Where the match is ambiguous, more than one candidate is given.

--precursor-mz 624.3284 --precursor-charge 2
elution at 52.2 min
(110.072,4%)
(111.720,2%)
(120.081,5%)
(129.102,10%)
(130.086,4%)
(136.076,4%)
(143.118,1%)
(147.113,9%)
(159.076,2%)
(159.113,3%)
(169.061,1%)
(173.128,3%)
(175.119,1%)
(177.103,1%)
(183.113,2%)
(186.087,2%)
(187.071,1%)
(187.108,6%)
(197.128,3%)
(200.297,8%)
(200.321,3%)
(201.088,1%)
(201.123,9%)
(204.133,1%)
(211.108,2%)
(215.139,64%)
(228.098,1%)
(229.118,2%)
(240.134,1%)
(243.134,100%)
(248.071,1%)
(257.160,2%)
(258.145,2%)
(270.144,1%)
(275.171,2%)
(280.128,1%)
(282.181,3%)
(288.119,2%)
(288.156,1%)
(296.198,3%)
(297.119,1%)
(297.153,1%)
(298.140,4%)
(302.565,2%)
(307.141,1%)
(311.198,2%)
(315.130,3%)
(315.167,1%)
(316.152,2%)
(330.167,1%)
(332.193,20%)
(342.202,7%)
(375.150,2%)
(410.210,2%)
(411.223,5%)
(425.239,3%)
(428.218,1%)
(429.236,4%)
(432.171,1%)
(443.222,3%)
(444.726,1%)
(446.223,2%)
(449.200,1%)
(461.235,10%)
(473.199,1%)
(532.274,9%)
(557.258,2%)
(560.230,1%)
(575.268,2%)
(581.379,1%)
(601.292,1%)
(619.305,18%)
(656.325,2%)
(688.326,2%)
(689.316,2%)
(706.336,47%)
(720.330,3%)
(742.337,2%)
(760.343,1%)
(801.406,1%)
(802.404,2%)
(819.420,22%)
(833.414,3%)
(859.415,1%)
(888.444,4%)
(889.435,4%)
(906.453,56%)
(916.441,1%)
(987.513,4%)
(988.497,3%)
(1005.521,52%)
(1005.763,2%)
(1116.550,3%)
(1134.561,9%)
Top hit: IEVSLSSAEGQK
How sure: near certain
Mods: none; Chemical formula: C52H90N14O21; Calculated monoisotopic mass: 1246.6405 Da; Matched intensity: 86%; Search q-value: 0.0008; Protein: Apolipophorin (GEV33_014302, A0A8J6LD42); Residues: 55-66; Taxon: Tenebrio molitor; Neutral mass: 1246.642 Da
Assigned peaks: 243.13 b2; 215.14 a2; 906.45 y9; 1005.52 y10; 706.34 y7; 819.42 y8; 332.19 y3; 619.31 y6; 461.24 y4; 129.10 y1-18; 1134.56 y11; 532.27 y5; 201.12 SL internal; 147.11 y1; 342.20 b3; 187.11 VS internal; 411.22 b4-18; 130.09 y1-17; 298.14 EVS-18 internal; 888.44 y9-18; 987.51 y10-18; 429.24 b4; 159.11 VS-28 internal; 173.13 SL-28 internal; 315.13 EGQ internal; 988.50 y10-17; 443.22 y4-18; 1116.55 y11-18; 159.08 SA internal; 375.15 SSAE internal; 257.16 y2-18; 275.17 y2; 229.12 EV internal; 258.15 y2-17; 186.09 GQ internal; 689.32 y7-17; 183.11 SL-18 internal; 211.11 EV-18 internal; 688.33 y7-18; 410.21 y8^2; 316.15 EVS internal; 288.12 SAE internal; 187.07 EG internal; 444.73 y9-18^2; 270.14 SLS-18 internal; 601.29 y6-18; 315.17 y3-17; 201.09 AE internal; 288.16 SLS internal; 297.12 EGQ-18 internal; 169.06 EG-18 internal; 801.41 y8-18

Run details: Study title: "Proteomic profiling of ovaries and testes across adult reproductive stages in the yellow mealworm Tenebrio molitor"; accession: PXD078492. Sample species: Tenebrio molitor. Sample details: material: ovary; time: 1 days post-eclosion. The peptides result from digestion with trypsin. Instrument: Q Exactive HF (fragmentation by HCD).